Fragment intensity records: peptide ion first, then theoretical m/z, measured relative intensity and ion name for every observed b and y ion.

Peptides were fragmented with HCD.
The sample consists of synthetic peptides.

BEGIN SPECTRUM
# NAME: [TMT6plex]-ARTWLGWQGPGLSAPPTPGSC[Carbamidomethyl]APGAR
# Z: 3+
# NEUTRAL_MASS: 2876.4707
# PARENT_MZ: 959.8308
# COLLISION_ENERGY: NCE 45
m/z	intensity	ion
175.119	39	y1
229.158	2	b2^2
246.156	4	y2
279.682	4	b3^2
301.207	17	b1
303.178	3	y3
372.721	4	b4^2
400.230	55	y4
436.706	29	y9^2
457.308	9	b2
457.774	14	b6^2
471.267	24	y5
487.230	5	y10^2
550.814	15	b7^2
558.356	5	b3
584.282	6	y12^2
614.843	36	b8^2
631.298	15	y6
643.354	35	b9^2
691.880	7	b10^2
718.330	17	y7
720.391	41	b11^2
744.435	8	b4
775.352	35	y8
776.933	5	b12^2
820.449	7	b13^2
857.519	13	b5
872.404	100	y9
914.541	27	b6
973.452	15	y10
1070.505	62	y11
1100.620	23	b7
1167.557	54	y12
1228.679	18	b8
1238.595	9	y13
1285.700	21	b9
1325.627	9	y14
1439.775	7	b11
1639.891	4	b13
END SPECTRUM

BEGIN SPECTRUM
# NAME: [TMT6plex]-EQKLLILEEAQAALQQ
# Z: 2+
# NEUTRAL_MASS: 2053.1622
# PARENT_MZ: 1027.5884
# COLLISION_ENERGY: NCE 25
m/z	intensity	ion
147.076	9	y1
275.135	48	y2
388.219	27	y3
459.256	18	y4
530.293	14	y5
598.876	5	b8^2
615.366	4	b3
658.352	7	y6
663.398	13	b9^2
698.916	21	b10^2
728.450	8	b4
729.389	5	y7
762.945	32	b11^2
784.456	6	y14^2
798.464	100	b12^2
833.982	79	b13^2
841.534	15	b5
858.432	4	y8
890.525	31	b14^2
954.619	39	b6
1067.703	24	b7
1100.558	8	y10
1196.745	17	b8
1325.788	20	b9
1396.825	20	b10
1524.883	18	b11
1595.921	16	b12
1666.958	23	b13
1780.042	14	b14
END SPECTRUM

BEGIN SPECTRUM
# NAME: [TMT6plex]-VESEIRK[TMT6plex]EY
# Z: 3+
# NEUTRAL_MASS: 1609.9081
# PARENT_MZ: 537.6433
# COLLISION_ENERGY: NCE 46
m/z	intensity	ion
182.081	14	y1
329.239	38	b1
458.281	80	b2
469.287	24	y5^2
472.274	7	b6^2
545.313	70	b3
577.324	8	y7^2
641.846	9	y8^2
668.382	32	y3
674.356	100	b4
787.440	19	b5
943.541	10	b6
1282.684	11	y8
END SPECTRUM

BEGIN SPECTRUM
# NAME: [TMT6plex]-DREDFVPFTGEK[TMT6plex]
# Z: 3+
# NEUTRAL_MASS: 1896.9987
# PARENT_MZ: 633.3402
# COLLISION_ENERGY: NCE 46
m/z	intensity	ion
251.153	6	b2^2
315.674	6	b3^2
345.197	6	b1
373.188	100	b4^2
376.276	15	y1
446.722	9	b5^2
496.256	2	b6^2
501.298	2	b2
505.318	5	y2
544.782	2	b7^2
562.340	15	y3
630.341	2	b3
663.387	14	y4
745.368	25	b4
810.456	6	y5
892.436	7	b5
907.509	5	y6
991.505	2	b6
END SPECTRUM

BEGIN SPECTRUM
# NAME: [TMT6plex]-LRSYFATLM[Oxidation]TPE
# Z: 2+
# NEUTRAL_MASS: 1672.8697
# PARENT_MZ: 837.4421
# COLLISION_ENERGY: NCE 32
m/z	intensity	ion
148.060	2	y1
245.113	100	y2
343.254	2	b1
346.161	21	y3
484.282	2	b6^2
499.355	1	b2
534.806	11	b7^2
591.348	28	b8^2
664.865	60	b9^2
715.389	39	b10^2
749.451	2	b4
763.916	2	b11^2
896.519	2	b5
967.556	5	b6
1068.604	7	b7
1181.688	10	b8
1328.723	4	b9
1429.771	6	b10
END SPECTRUM

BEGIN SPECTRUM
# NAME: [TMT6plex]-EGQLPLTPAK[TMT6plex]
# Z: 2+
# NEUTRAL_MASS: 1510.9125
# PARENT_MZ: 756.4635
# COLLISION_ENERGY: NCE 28
m/z	intensity	ion
359.213	19	b1
376.276	19	y1
416.234	6	b2
428.279	2	y6^2
447.313	2	y2
484.821	1	y7^2
544.293	34	b3
544.366	64	y3
645.413	17	y4
657.377	100	b4
754.430	2	b5
758.497	5	y5
855.550	84	y6
867.514	11	b6
968.561	29	b7
1096.693	2	y8
1136.651	4	b9
1153.714	7	y9
END SPECTRUM

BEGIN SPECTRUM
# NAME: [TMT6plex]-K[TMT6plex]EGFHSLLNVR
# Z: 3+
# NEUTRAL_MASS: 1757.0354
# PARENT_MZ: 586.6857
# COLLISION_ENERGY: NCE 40
m/z	intensity	ion
175.119	100	y1
274.187	7	y2
358.739	16	b2^2
387.250	16	b3^2
388.230	7	y3
419.748	6	y7^2
460.784	26	b4^2
501.314	10	y4
529.313	38	b5^2
572.829	42	b6^2
614.398	15	y5
629.371	20	b7^2
685.913	13	b8^2
701.430	39	y6
742.935	12	b9^2
773.492	6	b3
792.469	15	b10^2
838.489	17	y7
920.561	7	b4
985.558	6	y8
1042.579	17	y9
1171.622	15	y10
END SPECTRUM

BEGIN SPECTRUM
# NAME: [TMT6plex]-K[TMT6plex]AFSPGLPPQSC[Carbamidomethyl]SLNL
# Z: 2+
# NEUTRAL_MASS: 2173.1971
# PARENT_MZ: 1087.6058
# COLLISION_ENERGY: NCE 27
m/z	intensity	ion
246.145	1	y2
587.428	5	b1
606.292	2	y5
628.892	5	b8^2
658.465	3	b2
693.324	1	y6
741.448	6	b10^2
784.964	5	b11^2
805.534	8	b3
864.979	7	b12^2
892.566	20	b4
908.495	13	b13^2
918.435	4	y8
965.037	21	b14^2
1015.488	92	y9
1022.059	21	b15^2
1046.640	6	b6
1128.572	1	y10
1159.724	100	b7
1256.777	3	b8
1282.646	10	y12
1369.678	2	y13
1481.888	3	b10
1568.920	1	b11
END SPECTRUM

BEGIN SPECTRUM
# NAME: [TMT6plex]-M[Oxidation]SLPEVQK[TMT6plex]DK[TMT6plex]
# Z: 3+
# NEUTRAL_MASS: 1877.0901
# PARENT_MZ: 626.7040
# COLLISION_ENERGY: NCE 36
m/z	intensity	ion
376.276	71	y1
377.206	11	b1
424.784	9	y3^2
464.238	10	b2
488.813	15	y4^2
491.303	18	y2
538.347	45	y5^2
577.322	18	b3
602.869	3	y6^2
651.395	100	y7^2
694.405	4	b8^2
707.937	69	y8^2
751.453	53	y9^2
803.417	9	b5
848.561	12	y3
902.485	5	b6
976.619	12	y4
1075.688	5	y5
1204.730	3	y6
1301.783	23	y7
END SPECTRUM